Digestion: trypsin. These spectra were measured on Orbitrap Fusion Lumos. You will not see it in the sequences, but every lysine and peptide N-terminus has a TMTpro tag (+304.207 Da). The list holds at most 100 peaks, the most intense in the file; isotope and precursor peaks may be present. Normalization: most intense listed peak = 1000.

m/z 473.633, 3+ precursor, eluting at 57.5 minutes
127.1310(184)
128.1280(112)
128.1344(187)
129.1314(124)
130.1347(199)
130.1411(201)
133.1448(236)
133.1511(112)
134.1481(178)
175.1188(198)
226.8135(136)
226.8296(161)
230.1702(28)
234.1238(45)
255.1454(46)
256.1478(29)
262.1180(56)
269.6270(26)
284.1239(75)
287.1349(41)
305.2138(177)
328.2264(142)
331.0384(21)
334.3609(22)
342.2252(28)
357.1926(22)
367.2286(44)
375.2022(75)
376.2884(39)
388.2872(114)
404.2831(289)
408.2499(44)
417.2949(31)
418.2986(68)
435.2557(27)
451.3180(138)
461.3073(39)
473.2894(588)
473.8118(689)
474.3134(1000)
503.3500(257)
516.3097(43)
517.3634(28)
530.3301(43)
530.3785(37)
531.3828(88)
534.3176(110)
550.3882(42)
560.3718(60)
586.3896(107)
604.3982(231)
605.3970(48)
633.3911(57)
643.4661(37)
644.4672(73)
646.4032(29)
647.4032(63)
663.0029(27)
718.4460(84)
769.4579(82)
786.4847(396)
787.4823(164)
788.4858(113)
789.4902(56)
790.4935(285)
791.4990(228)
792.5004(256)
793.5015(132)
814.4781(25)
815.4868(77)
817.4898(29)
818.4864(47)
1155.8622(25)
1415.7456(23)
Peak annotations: y1 +K 451.3180, y2 +V 550.3882, y3 +D(-h2o) 647.4032, y4 +A 718.4460, y5 +P 815.4868, y5 2+ 408.2499, b1 +V 404.2831, b2 +V 503.3500, b3 +T 604.3982, b3-H2O 586.3896, a1 376.2884, intact tag 305.2138, tag reporter 127.1310, tag reporter 128.1280, tag reporter 128.1344, tag reporter 129.1314, tag reporter 130.1347, tag reporter 130.1411, tag reporter 133.1448, tag reporter 133.1511, tag reporter 134.1481, b3 iso1 605.3970
Ranked matches:
1) VVTPAD(-h2o)VK (prob. 90%)
Modifications: dehydration on D6 | Intensity explained: 33% | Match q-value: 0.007 | From protein: Copper-containing nitrite reductase (Bd2608, Q6MK08) | Taxon: Bdellovibrio bacteriovorus | Measured neutral mass: 1417.877 Da